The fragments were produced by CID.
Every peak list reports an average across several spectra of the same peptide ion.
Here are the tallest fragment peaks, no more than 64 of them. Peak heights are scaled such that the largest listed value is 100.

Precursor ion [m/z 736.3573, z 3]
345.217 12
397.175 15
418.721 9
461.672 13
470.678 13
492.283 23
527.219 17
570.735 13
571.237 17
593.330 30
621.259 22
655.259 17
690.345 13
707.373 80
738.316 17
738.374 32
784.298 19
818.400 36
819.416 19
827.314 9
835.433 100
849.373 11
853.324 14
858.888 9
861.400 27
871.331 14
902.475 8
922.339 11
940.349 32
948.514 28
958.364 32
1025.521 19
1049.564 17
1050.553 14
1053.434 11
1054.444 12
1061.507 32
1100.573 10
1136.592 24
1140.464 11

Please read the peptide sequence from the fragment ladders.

The precursor's neutral mass is 2206.050 Da, given m/z 736.3573 and charge 3+.

y-ion ladder, read starting at the C-terminus, from H2O plus a proton (19.018):
y? 345.217: +326.199 = an unassigned stretch
y? 492.283: +147.066 = F
y? 593.330: +101.047 = T
y? 707.373: +114.043 = N
y? 835.433: +128.060 = Q
y? 948.514: +113.081 = L/I
y? 1049.564: +101.050 = T
y? 1136.592: +87.028 = S
Remainder from the last y ion to MH+: 1070.47 = an unassigned stretch

b series, N-terminal residue first, counted from a proton (1.007):
b? 397.175: +396.168 = an unassigned stretch
b? 655.259: +258.084 = a gap consistent with E + E
b? 784.298: +129.039 = E
b? 871.331: +87.033 = S
b? 958.364: +87.033 = S

Given the precursor mass, the b ion at 958.364 and the y ion at 1136.592 break bonds that are 113.11 apart: L/I

So far the sequence reads (396.168 Da)(258.084 Da)ESSLSTLQNTF(326.199 Da), with masses in place of the unread parts. Read L as L or I.

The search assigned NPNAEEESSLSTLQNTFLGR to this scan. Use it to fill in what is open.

396.168 = NPNA (calculated 396.176)
258.084 = EE (calculated 258.085)
326.199 = LGR (calculated 326.207)
Whole peptide: calculated 2206.050 Da, measured 2206.050.

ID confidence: near certain, 99%
Explained peaks:
* 345.217 = y3
* 397.175 = b4
* 492.283 = y4
* 593.330 = y5
* 655.259 = b6
* 690.345 = y6-NH3
* 707.373 = y6
* 784.298 = b7
* 818.400 = y7-NH3
* 819.416 = y7-NH3+i
* 835.433 = y7
* 853.324 = b8-H2O
* 871.331 = b8
* 940.349 = b9-H2O
* 948.514 = y8
* 958.364 = b9
* 1049.564 = y9
* 1050.553 = y9+i
* 1053.434 = b10-H2O
* 1054.444 = b10-H2O+i
* 1136.592 = y10
* 1140.464 = b11-H2O